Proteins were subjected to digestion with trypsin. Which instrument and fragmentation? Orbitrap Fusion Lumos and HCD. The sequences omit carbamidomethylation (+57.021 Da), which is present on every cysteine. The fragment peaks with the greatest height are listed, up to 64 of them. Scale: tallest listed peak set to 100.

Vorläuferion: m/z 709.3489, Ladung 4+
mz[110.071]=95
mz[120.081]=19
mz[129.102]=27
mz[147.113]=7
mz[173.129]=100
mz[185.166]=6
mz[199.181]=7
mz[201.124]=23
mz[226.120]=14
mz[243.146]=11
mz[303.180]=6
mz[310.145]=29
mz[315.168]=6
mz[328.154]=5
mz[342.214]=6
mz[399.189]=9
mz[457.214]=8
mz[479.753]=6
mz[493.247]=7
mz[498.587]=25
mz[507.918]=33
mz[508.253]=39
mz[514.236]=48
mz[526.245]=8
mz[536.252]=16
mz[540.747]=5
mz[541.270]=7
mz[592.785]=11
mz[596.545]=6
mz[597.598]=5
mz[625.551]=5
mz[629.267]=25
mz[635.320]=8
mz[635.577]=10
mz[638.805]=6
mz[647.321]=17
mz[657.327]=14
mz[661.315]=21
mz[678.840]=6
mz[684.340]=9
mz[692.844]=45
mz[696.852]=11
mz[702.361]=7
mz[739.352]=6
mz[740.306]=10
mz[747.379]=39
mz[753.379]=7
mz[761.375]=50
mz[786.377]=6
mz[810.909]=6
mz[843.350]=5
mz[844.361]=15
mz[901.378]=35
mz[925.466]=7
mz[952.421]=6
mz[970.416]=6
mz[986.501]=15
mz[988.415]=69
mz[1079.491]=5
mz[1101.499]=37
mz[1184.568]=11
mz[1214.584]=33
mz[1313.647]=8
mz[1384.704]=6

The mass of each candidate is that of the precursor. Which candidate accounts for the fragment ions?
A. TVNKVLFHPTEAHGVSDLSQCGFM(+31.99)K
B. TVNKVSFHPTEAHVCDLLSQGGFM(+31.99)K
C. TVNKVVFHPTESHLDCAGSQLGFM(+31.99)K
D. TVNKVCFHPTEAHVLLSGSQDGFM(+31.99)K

Candidate D. The number of matched b and y ions is 6 for A, 6 for B, 6 for C and 20 for D.

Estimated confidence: 90%
Fragment matches: y1 +K at 147.113; y2 +M(+31.99) at 310.145; y3 +F at 457.214; y4 +G at 514.236; y5 +D at 629.267; y7 +SQ at 844.361; y8 +G at 901.378; y9 +S at 988.415; y10 +L at 1101.499; y11 +L at 1214.584; b2 +TV at 201.124; b3 +N at 315.168; b6 +KVC at 702.361; b8 +FH at 986.501; b11 +PTE at 1313.647; b11++ at 657.327; b12++ +A at 692.844; b13++ +H at 761.375; b13+++ at 507.918; b14++ +V at 810.909; y1-H2O at 129.102; y6-NH3 at 740.306; y9-H2O at 970.416; b12-NH3++ at 684.340; a2 at 173.129; internal NK at 243.146; internal PTE at 328.154; internal VNK at 342.214; internal PTEA at 399.189; internal PTEAH at 536.252; internal PTEAHV at 635.320; imm(H) at 110.071; imm(F) at 120.081; b13+++ M+1 at 508.253